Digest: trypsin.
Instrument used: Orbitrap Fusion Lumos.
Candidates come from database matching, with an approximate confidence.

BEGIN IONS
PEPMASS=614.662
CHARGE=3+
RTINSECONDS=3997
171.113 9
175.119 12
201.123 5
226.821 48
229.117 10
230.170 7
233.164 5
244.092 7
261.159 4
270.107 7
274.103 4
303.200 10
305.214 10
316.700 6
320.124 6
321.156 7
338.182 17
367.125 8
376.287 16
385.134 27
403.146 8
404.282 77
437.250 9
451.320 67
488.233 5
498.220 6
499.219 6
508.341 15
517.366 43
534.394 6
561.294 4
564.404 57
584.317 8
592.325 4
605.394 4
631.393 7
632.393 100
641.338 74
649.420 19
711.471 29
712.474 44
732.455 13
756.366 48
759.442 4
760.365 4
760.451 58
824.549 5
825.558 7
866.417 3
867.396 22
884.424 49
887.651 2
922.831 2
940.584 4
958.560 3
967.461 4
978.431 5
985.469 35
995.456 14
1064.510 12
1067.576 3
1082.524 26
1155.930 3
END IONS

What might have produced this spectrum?
[+304.2071]-VLDQPTQDGFVYR [99%]

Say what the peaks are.
175.119 is y1, 201.123 is internal LD-CO, 229.117 is internal LD, 244.092 is internal DQ, 305.214 is tag ion, 320.124 is internal DGF, 321.156 is y2-NH3, 338.182 is y2, 376.287 is a1, 404.282 is b1, 437.250 is y3, 517.366 is b2, 584.317 is y4, 632.393 is b3, 641.338 is y5, 732.455 is a4, 756.366 is y6, 760.451 is b4, 866.417 is y7-H2O, 867.396 is y7-NH3, 884.424 is y7, 967.461 is y8-H2O, 985.469 is y8, 1064.510 is y9-H2O, 1082.524 is y9

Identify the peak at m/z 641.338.
The m/z 641.338 peak is y5, meaning the last 5 residues (GFVYR), charge 1+.